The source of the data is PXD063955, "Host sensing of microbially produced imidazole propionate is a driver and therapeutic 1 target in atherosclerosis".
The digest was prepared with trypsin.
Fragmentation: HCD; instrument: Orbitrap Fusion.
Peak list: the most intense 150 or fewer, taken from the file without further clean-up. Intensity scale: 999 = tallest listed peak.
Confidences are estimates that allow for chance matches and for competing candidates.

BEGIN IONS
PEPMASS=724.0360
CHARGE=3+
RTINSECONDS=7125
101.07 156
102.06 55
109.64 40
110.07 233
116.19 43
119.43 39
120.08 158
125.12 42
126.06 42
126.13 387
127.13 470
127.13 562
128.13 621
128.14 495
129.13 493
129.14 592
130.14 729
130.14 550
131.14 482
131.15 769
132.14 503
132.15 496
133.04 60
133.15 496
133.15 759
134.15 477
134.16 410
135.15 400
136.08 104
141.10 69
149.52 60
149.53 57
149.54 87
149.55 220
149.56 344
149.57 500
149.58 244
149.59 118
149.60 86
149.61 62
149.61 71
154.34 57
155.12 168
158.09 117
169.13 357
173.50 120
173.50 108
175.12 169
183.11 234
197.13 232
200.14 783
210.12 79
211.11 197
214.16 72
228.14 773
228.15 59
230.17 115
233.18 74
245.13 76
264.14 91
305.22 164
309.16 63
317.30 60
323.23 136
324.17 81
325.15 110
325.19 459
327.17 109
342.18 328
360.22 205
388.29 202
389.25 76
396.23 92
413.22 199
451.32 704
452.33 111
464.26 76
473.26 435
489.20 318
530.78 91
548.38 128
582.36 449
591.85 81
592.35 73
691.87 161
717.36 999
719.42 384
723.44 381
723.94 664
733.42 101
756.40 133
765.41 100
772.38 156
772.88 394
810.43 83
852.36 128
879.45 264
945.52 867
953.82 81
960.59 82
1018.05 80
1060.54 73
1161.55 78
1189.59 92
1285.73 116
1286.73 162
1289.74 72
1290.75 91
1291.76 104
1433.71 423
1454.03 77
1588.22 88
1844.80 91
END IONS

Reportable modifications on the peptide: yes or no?
Yes, the peptide carries a TMTpro tag on K16.

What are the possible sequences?
NLNAPVQPFEDPEHMK[TMTpro] (confidence 0.99)

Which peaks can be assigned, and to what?
ion	m/z
imm(Q)	101.07
imm(E)	102.06
imm(H)	110.07
imm(F)	120.08
reporter ion	126.13
reporter ion	127.13
reporter ion	127.13
reporter ion	128.13
reporter ion	128.14
reporter ion	129.13
reporter ion	129.14
reporter ion	130.14
reporter ion	130.14
reporter ion	131.14
reporter ion	131.15
reporter ion	132.14
reporter ion	132.15
reporter ion	133.15
reporter ion	133.15
reporter ion	134.15
reporter ion	134.16
reporter ion	135.15
internal PV-CO	169.13
internal PV	197.13
a2	200.14
b2-H2O	210.12
b2-NH3	211.11
b2	228.14
internal PF	245.13
whole tag	305.22
b3-H2O	324.17
b3-NH3	325.15
internal PVQ	325.19
b3	342.18
y3^2	360.22
internal LNAP	396.23
b4	413.22
y1	451.32
y1+i	452.33
y5-H2O^2	464.26
y5^2	473.26
internal PFED	489.20
y6^2	530.78
y2	582.36
y9^2	717.36
y3	719.42
y10-H2O^2	772.38
y10-NH3^2	772.88
y12^2	879.45
y5	945.52
y7	1189.59
y9	1433.71

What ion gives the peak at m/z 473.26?
The peak at m/z 473.26 is y5^2: the last 5 residues (PEHMK), charge 2+.